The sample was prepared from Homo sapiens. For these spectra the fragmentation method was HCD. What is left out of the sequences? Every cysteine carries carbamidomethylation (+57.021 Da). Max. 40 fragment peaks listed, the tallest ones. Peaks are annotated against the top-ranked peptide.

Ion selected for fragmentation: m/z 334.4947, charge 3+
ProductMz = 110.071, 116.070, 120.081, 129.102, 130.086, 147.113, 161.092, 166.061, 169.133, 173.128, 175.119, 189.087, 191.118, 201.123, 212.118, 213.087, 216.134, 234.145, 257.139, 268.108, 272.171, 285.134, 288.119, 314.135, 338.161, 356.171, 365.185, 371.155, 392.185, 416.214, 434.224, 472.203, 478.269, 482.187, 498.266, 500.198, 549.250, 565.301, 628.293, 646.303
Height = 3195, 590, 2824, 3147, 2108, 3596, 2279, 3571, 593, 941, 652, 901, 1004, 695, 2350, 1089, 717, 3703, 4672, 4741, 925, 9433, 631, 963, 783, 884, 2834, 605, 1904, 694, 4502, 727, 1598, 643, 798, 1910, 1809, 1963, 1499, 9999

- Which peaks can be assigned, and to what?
  147.113,y1
434.224,y4
549.250,y5
646.303,y6
392.185,y7 2+
356.171,b3
129.102,y1-H2O
130.086,y1-NH3
416.214,y4-H2O
628.293,y6-H2O
338.161,b3-H2O
191.118,a2
288.119,int TGE
314.135,int PDT
371.155,int PDTG
500.198,int PDTGE
110.071,immonium H
120.081,immonium F

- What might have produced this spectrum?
  1. AFHPDTGEK | secure, 99%

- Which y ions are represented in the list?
  y1, y4, y5, y6 and y7.

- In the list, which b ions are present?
  b3.

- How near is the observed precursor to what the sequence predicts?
  Expected m/z 334.4944; deviation +0.9 ppm.

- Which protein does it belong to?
  Sideroflexin-1 (SFXN1, Q9H9B4), residues 78 to 86; it is shared, with other genes numbering 2.